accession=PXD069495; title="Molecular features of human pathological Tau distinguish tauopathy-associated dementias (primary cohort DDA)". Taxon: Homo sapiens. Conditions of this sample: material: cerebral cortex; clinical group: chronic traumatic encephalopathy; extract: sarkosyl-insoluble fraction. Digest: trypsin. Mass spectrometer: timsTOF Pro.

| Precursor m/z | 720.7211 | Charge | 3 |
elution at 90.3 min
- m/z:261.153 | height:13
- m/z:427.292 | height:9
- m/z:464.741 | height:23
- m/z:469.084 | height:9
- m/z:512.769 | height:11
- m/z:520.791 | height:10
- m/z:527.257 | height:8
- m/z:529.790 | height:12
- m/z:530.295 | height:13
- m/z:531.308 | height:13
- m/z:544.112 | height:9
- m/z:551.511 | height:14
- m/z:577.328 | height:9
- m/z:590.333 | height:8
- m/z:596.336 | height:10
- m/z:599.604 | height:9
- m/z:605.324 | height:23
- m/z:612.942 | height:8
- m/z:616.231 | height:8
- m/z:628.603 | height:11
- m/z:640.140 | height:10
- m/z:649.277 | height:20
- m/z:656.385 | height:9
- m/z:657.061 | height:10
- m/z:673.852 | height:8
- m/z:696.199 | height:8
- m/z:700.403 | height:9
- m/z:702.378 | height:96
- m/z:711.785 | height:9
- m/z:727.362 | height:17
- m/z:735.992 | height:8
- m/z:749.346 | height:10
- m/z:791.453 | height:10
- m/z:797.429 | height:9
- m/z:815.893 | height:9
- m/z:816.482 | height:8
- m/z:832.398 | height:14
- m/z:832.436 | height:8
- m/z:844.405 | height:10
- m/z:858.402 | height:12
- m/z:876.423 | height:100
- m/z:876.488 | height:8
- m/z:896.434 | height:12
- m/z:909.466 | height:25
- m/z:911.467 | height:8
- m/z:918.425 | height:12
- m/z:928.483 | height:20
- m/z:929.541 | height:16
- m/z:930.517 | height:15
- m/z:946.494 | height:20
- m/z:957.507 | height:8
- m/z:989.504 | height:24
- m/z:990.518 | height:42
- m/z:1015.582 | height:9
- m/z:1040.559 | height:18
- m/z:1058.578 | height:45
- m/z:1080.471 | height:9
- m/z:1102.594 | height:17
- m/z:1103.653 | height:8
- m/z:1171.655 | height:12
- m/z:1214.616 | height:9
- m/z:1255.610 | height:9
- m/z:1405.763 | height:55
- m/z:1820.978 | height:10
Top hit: ELQSSSLSLLLLC(pam)PSSAVNK
Match confidence: 90%
Theoretical neutral mass: 2159.1508 Da
Error: -4.3 ppm
Share of listed intensity explained: 39%
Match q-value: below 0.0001
Order not shown by the fragments: E1-S8, S15-V18, N19-K20
Assignments: 261.153 -> y2, 605.324 -> y6, 702.378 -> y7, 876.423 -> y8, 989.504 -> y9, 1102.594 -> y10, 832.398 -> b8, 1058.578 -> b10, 1171.655 -> b11, 858.402 -> y8-H2O, 727.362 -> b7-H2O, 1040.559 -> b10-H2O, 427.292 -> int LSLL